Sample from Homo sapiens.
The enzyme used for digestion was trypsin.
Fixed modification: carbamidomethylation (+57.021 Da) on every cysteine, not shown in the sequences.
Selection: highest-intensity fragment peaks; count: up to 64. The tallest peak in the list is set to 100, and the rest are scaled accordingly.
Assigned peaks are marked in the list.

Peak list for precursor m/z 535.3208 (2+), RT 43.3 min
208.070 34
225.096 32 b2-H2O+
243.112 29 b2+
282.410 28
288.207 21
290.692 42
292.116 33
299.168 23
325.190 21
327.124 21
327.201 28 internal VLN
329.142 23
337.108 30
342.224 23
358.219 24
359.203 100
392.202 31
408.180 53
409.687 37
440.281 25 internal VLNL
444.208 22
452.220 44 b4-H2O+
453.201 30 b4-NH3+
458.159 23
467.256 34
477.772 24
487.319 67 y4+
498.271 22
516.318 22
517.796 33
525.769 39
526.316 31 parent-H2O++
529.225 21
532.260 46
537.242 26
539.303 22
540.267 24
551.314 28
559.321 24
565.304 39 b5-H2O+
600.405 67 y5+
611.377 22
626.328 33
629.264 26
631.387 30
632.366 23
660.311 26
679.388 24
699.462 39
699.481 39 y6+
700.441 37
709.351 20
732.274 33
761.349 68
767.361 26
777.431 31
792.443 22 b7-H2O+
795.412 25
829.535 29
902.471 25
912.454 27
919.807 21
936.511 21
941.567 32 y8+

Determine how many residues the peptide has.
Its length is 9 residues.

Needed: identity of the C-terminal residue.
Lysine (K).

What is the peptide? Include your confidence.
QNQVLNLIK (near certain)